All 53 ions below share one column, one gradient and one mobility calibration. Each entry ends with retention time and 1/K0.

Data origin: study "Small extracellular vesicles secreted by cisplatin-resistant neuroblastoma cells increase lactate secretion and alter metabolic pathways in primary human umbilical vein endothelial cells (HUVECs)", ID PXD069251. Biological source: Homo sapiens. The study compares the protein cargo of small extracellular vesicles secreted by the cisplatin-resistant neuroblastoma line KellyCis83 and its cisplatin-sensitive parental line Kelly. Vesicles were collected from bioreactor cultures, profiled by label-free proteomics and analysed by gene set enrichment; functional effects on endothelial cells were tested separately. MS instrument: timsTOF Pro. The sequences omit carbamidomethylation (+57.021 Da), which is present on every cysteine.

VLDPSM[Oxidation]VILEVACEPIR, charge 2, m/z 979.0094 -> 1/K0 1.150, RT 53.5 min
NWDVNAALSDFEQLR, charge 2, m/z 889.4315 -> 1/K0 1.104, RT 51.5 min
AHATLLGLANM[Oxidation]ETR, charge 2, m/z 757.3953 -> 1/K0 1.025, RT 24.8 min
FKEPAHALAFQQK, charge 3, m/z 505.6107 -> 1/K0 0.857, RT 17.4 min
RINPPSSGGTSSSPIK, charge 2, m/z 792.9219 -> 1/K0 1.037, RT 13.9 min
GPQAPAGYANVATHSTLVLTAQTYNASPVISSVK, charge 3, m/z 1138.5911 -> 1/K0 1.309, RT 42.1 min
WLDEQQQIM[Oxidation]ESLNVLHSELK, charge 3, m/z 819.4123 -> 1/K0 1.038, RT 48.4 min
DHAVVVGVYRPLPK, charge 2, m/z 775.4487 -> 1/K0 1.083, RT 22.4 min
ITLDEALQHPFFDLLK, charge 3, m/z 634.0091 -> 1/K0 0.913, RT 55.4 min
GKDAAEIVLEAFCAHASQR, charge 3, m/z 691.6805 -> 1/K0 0.945, RT 40.2 min
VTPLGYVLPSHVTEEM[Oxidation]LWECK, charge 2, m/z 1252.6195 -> 1/K0 1.288, RT 44.2 min
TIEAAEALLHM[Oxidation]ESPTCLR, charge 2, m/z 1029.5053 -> 1/K0 1.259, RT 36.3 min
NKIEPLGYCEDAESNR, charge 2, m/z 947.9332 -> 1/K0 1.109, RT 19.5 min
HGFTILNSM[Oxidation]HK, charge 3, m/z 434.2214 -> 1/K0 0.755, RT 14.2 min
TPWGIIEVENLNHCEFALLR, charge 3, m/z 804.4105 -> 1/K0 1.001, RT 52.1 min
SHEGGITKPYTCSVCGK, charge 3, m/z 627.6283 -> 1/K0 0.891, RT 12.2 min
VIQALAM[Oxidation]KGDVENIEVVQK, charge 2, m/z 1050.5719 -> 1/K0 1.238, RT 29.2 min
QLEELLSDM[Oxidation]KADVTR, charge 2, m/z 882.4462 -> 1/K0 1.121, RT 27.1 min
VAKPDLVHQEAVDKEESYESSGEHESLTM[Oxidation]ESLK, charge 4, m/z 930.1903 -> 1/K0 1.091, RT 23.7 min
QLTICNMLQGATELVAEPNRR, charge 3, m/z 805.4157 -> 1/K0 1.037, RT 50.2 min
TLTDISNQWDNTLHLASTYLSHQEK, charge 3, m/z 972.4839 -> 1/K0 1.128, RT 49.5 min
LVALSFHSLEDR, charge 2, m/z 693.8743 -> 1/K0 1.024, RT 33.0 min
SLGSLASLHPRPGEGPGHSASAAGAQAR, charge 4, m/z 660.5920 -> 1/K0 0.942, RT 18.9 min
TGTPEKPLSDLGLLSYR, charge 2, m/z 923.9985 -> 1/K0 1.111, RT 37.4 min
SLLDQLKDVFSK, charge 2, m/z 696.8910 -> 1/K0 1.016, RT 50.3 min
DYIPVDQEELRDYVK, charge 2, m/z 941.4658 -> 1/K0 1.139, RT 35.8 min
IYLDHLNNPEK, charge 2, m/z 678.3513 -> 1/K0 0.969, RT 20.8 min
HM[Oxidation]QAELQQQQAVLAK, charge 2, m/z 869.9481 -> 1/K0 1.093, RT 15.4 min
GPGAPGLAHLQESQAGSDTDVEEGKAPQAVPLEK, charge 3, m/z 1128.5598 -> 1/K0 1.080, RT 28.2 min
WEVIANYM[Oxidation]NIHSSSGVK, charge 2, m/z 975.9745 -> 1/K0 1.198, RT 28.4 min
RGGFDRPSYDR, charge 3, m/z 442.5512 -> 1/K0 0.760, RT 10.2 min
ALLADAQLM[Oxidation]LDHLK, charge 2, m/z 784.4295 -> 1/K0 1.110, RT 36.7 min
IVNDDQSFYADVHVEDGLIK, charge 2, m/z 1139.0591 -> 1/K0 1.259, RT 38.4 min
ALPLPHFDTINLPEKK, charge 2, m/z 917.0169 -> 1/K0 1.143, RT 36.8 min
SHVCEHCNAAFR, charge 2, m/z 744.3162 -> 1/K0 0.994, RT 9.3 min
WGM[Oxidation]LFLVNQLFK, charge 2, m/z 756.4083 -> 1/K0 1.027, RT 56.3 min
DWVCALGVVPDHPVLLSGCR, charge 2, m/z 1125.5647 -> 1/K0 1.241, RT 47.3 min
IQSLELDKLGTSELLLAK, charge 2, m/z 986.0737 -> 1/K0 1.267, RT 44.1 min
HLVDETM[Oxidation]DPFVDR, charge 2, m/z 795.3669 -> 1/K0 1.034, RT 26.3 min
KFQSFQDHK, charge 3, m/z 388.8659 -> 1/K0 0.693, RT 9.4 min
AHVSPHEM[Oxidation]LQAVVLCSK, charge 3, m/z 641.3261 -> 1/K0 0.862, RT 21.0 min
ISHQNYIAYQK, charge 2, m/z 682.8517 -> 1/K0 0.966, RT 13.2 min
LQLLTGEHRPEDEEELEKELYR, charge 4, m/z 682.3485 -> 1/K0 0.922, RT 32.7 min
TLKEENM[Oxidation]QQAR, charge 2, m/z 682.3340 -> 1/K0 0.941, RT 8.9 min
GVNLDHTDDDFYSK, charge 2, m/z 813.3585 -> 1/K0 1.040, RT 22.5 min
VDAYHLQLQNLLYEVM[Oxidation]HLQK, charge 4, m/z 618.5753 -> 1/K0 0.892, RT 50.9 min
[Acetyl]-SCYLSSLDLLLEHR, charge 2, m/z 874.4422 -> 1/K0 1.103, RT 52.5 min
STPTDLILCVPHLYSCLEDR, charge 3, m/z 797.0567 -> 1/K0 0.927, RT 49.9 min
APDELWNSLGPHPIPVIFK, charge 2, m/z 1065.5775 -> 1/K0 1.262, RT 49.6 min
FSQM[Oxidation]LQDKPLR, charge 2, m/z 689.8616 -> 1/K0 0.969, RT 16.1 min
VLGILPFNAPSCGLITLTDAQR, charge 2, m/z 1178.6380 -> 1/K0 1.324, RT 56.2 min
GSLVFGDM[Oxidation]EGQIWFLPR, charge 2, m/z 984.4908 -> 1/K0 1.144, RT 54.1 min
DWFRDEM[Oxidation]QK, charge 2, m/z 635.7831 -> 1/K0 0.915, RT 19.6 min